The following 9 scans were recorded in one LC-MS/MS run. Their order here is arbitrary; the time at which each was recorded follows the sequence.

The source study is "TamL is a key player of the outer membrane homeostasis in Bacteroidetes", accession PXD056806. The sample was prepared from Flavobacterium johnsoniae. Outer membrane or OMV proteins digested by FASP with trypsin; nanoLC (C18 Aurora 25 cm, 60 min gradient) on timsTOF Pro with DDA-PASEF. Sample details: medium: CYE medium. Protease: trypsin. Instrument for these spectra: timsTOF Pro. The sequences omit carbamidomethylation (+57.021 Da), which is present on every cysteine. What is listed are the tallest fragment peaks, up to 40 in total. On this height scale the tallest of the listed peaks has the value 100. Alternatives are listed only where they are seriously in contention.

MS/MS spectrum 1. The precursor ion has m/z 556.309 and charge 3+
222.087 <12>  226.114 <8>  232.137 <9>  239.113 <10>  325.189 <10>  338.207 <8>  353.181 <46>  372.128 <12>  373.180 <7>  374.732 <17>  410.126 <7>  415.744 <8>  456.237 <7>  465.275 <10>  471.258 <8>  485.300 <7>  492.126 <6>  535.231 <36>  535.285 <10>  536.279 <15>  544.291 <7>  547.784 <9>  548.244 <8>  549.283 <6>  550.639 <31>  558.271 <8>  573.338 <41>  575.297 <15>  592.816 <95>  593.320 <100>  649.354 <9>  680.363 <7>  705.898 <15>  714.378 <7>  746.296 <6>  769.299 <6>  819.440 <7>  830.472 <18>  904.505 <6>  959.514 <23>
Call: QQLIPQEEKLEVGR, 99%
Marked peaks: 593.320 = y10++ iso1 | 592.816 = y10++ | 353.181 = b3-NH3 | 573.338 = y5 | 550.639 = prec-NH3+++ | 959.514 = y8 | 830.472 = y7 | 705.898 = y12++ | 465.275 = b4-H2O | 239.113 = b2-H2O | 535.285 = y9-H2O++ | 649.354 = y11++ | 232.137 = y2 | 471.258 = y8-H2O++ | 415.744 = y7++ | 544.291 = y9++ | 819.440 = b7-H2O
tR = 48.4 min

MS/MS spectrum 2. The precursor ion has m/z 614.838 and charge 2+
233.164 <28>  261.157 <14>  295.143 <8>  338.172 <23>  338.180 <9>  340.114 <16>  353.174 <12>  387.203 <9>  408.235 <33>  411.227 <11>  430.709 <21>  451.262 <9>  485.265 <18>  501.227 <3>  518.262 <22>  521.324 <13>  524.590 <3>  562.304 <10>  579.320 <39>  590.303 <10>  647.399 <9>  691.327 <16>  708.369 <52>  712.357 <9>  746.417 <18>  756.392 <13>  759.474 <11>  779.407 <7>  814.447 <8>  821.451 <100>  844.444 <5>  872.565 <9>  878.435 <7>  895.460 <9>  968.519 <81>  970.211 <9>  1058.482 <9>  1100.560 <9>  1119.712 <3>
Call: LFFIEQLYR, 99%
Marked peaks: 821.451 = y6 | 968.519 = y7 | 708.369 = y5 | 579.320 = y4 | 408.235 = b3 | 233.164 = a2 | 691.327 = y5-NH3 | 261.157 = b2 | 411.227 = y6++ | 562.304 = y4-NH3 | 338.180 = y2 | 451.262 = y3 | 295.143 = internal FF
tR = 77.3 min

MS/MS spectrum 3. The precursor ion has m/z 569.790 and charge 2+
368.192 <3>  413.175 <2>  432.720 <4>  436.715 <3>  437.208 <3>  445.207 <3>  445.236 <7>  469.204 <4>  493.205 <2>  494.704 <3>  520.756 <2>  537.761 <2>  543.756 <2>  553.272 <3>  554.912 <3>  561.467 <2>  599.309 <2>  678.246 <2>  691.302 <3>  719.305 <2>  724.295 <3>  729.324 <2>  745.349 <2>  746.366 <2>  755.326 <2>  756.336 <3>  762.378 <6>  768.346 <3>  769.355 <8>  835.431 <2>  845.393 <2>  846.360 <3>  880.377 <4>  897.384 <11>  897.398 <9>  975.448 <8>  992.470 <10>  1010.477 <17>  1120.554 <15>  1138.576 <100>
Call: KLENNYTEK, 99%
Marked peaks: 1138.576 = prec | 1010.477 = y8 | 992.470 = b8 | 897.398 = y7 | 975.448 = b8-NH3 | 762.378 = b6 | 880.377 = y7-NH3 | 768.346 = y6 | 493.205 = internal NNYT | 745.349 = b6-NH3 | 599.309 = b5
tR = 8.2 min

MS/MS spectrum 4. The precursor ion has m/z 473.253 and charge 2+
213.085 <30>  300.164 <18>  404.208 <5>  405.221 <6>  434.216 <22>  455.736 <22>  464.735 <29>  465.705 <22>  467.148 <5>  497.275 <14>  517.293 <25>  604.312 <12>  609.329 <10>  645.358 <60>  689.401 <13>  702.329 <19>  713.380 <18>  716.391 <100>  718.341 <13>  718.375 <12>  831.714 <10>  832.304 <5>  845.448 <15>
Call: TQAQLAADK, 99%
Marked peaks: 716.391 = y7 | 645.358 = y6 | 213.085 = b2-NH3 | 464.735 = prec-NH3++ | 517.293 = y5 | 404.208 = y4
tR = 8.9 min

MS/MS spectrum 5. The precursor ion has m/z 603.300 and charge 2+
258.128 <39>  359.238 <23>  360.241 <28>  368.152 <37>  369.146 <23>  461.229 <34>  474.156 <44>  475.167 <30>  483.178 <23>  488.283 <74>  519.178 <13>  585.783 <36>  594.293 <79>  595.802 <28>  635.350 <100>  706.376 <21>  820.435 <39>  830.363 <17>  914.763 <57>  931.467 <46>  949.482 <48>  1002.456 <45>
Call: QQENAFEIAR, 99%
Marked peaks: 635.350 = y5 | 594.293 = prec-H2O++ | 488.283 = y4 | 949.482 = y8 | 931.467 = y8-H2O | 820.435 = y7 | 368.152 = b3-H2O | 359.238 = y3 | 369.146 = b3-NH3 | 483.178 = b4-NH3 | 706.376 = y6
tR = 36.5 min

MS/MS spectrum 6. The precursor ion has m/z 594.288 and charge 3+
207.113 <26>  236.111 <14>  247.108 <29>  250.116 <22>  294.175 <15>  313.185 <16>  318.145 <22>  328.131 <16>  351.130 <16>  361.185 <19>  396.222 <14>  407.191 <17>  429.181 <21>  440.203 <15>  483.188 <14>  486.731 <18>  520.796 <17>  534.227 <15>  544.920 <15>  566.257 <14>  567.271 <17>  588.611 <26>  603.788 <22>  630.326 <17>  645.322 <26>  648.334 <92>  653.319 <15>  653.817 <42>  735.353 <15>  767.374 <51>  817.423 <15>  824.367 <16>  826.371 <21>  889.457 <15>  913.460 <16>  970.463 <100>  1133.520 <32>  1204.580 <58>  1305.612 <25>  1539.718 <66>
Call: LQAYTAYGFDDNKFK, 99%
Marked peaks: 970.463 = y8 | 648.334 = b6 | 1539.718 = y13 | 1204.580 = y10 | 1133.520 = y9 | 588.611 = prec-NH3+++ | 1305.612 = y11 | 630.326 = b6-H2O | 407.191 = internal AYTA | 567.271 = y9++ | 313.185 = b3 | 653.319 = y11++ | 294.175 = y2 | 483.188 = internal YGFD
tR = 53.3 min

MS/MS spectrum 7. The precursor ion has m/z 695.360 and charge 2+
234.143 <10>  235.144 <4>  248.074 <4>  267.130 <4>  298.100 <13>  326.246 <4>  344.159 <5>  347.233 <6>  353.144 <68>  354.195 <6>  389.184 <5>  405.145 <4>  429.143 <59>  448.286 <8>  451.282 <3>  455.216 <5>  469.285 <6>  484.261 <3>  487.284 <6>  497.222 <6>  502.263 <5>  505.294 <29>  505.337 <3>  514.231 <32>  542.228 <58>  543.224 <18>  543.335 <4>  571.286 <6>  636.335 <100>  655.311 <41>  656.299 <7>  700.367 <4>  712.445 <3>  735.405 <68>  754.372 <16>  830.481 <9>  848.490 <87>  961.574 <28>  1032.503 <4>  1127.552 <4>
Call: (pyro)-QADMLLVMGTISK, 99%
Marked peaks: 636.335 = y6 | 848.490 = y8 | 735.405 = y7 | 429.143 = b4 | 542.228 = b5 | 655.311 = b6 | 514.231 = a5 | 505.294 = y5 | 961.574 = y9 | 754.372 = b7 | 298.100 = b3 | 234.143 = y2 | 830.481 = y8-H2O | 487.284 = y5-H2O | 347.233 = y3 | 389.184 = internal VMGT
tR = 82.2 min

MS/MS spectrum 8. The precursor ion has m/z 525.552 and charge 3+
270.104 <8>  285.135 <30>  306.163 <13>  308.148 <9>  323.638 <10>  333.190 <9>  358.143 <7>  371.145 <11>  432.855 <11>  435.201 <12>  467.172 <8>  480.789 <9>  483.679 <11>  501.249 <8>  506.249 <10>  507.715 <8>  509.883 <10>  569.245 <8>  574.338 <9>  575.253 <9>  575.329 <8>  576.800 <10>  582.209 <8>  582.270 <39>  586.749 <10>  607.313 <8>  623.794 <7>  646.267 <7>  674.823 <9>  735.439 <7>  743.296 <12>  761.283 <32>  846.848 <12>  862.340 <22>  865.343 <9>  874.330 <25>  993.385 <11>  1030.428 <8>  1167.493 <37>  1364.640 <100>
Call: MEFHESMTFEMR, 99%
Marked peaks: 582.270 = y4 | 1167.493 = y9 | 761.283 = b6 | 874.330 = b7-H2O | 306.163 = y2 | 743.296 = b6-H2O | 435.201 = y3 | 993.385 = b8 | 575.253 = y9-H2O++ | 1030.428 = y8
tR = 59.7 min

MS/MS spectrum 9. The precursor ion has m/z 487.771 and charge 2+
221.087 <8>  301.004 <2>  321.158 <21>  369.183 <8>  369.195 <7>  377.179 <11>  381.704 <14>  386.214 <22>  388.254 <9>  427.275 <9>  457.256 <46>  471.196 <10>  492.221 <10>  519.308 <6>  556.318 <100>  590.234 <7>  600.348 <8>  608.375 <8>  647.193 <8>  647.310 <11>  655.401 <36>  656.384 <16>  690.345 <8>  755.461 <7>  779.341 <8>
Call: GYVVVAPNR, 90%
Marked peaks: 556.318 = y5 | 457.256 = y4 | 655.401 = y6 | 386.214 = y3 | 369.183 = y3-NH3
tR = 29.5 min